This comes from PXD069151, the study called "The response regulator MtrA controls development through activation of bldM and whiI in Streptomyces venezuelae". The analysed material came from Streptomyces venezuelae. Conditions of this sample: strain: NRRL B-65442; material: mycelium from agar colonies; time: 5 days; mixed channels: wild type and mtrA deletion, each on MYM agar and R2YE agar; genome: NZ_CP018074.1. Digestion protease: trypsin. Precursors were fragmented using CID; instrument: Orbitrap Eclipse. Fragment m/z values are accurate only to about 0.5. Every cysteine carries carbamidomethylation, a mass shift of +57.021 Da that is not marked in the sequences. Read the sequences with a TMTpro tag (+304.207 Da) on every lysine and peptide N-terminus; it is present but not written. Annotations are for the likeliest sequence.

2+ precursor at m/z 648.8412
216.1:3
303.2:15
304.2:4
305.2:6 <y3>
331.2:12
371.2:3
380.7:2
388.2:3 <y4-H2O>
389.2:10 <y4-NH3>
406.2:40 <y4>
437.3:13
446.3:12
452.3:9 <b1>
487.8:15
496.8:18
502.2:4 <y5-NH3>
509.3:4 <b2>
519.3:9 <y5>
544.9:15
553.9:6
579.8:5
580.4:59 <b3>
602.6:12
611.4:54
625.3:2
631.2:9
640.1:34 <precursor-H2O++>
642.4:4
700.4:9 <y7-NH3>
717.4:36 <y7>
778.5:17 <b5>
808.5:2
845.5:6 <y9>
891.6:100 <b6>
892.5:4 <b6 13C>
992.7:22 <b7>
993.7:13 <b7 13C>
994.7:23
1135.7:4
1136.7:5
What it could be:
1. FGAPTITNDG (0.99)
Theoretical neutral mass: 1295.6682 Da | Intensity explained: 62% | Bonds covered: 6 of 9 | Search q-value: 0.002 | From protein: Chaperonin GroEL (groL, A0A5P2D3G8) | Residues: 43-52